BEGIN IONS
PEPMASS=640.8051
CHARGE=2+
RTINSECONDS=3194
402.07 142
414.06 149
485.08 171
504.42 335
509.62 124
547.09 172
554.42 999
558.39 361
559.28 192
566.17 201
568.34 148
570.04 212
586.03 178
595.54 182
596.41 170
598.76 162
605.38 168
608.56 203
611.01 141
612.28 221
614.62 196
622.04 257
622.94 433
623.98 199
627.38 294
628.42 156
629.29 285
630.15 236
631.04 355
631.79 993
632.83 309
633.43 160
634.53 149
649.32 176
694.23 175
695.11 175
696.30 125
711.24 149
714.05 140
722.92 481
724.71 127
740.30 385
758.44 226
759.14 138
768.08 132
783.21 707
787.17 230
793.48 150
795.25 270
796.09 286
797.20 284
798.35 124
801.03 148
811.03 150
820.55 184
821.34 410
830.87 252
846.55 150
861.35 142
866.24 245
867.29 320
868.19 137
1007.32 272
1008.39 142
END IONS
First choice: none found
Observed mass: 1279.596 Da

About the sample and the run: Digest: trypsin. The fragments were produced by CID. Fragments were measured at unit resolution, so match them within 0.5 m/z.